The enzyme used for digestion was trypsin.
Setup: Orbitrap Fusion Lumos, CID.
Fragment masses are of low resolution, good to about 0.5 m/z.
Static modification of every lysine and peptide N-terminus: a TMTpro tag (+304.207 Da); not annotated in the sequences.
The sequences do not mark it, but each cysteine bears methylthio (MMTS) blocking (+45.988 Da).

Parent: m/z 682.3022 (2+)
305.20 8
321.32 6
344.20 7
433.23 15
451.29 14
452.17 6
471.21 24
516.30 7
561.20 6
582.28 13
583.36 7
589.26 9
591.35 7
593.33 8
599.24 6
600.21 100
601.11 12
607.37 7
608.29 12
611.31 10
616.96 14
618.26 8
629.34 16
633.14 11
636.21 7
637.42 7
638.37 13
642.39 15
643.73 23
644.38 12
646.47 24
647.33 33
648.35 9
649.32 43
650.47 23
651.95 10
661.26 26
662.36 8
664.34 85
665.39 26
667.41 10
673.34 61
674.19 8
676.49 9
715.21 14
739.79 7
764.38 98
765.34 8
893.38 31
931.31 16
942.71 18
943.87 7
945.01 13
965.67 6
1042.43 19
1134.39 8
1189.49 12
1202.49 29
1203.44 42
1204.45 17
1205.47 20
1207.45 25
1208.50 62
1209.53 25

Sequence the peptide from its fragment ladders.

Precursor at m/z 682.3022 and 2+, hence neutral mass 1362.590 Da.

In the y series, reading runs from the C-terminus and begins at water plus a proton (19.018):
y? 471.21: +452.19 = a gap, left open
y? 600.21: +129.00 = E
y? 715.21: +115.00 = D
y? 931.31: +216.10 = possibly D + T, or E + S
Last y ion to MH+: 432.29 = Q with the terminal +304.21

Reading from the N-terminal end, the b series starts at a proton (1.007):
b1 433.23: +432.22 = Q with the terminal +304.21
b3 649.32: +216.09 = possibly D + T, or E + S
b4 764.38: +115.06 = D
b5 893.38: +129.00 = E
b6 1042.43: +149.05 = C(+45.99)
b7 1189.49: +147.06 = F
End of the b ladder to MH+ - H2O: 156.10 = R

These steps get as far as Q{216.09}DECFR, leaving the gaps open.

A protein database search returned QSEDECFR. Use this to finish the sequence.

The gap of 216.09 is SE, calculated 216.075.
Whole peptide: calculated 1362.587 Da, measured 1362.590.

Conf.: 99%
Peak annotations: 471.21 (y3), 600.21 (y4), 715.21 (y5), 931.31 (y7), 433.23 (b1), 649.32 (b3), 764.38 (b4), 893.38 (b5), 1042.43 (b6), 1189.49 (b7), 305.20 (y2-NH3), 673.34 (prec-H2O^2+), 601.11 (y4 isotope), 650.47 (b3 isotope), 765.34 (b4 isotope)